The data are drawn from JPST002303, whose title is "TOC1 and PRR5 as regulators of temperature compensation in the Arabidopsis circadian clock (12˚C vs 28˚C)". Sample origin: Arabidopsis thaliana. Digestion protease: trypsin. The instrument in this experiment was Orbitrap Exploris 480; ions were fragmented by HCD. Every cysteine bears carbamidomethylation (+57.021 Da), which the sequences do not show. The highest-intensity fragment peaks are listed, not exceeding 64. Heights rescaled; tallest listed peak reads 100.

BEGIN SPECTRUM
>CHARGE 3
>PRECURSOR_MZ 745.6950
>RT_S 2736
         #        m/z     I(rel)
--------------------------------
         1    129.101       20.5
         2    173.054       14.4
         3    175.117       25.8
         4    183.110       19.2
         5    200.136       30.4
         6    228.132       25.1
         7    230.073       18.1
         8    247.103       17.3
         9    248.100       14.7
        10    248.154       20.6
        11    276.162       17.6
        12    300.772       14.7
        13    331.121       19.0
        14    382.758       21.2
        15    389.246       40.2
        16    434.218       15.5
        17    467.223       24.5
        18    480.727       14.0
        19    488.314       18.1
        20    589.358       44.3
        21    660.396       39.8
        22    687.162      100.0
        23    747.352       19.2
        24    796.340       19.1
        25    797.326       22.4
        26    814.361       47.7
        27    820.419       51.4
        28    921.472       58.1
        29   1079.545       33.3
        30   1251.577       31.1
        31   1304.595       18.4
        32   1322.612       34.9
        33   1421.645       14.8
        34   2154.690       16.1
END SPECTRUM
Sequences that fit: {"QVANATNDVAGDGTTCATVLTR": "99%"}
Precursor error: +1.5 ppm
Share of listed intensity explained: 67%
Cleavages seen: 13 of 21
Neutral mass: 2234.063 Da
Residues whose order the peaks leave open: Q1-V2, A3-D8, G11-D12, G13-T14
Peaks accounted for: GD internal = 173.05, y1 = 175.12, a2 = 200.14, b2 = 228.13, ND internal = 230.07, y2 = 276.16, TND internal = 331.12, y3 = 389.25, b5-NH3 = 467.22, y4 = 488.31, y5 = 589.36, y6 = 660.40, b8-H2O = 796.34, b8-NH3 = 797.33, b8 = 814.36, y7 = 820.42, y8 = 921.47, y10 = 1079.55, y12 = 1251.58, y13-H2O = 1304.60, y13 = 1322.61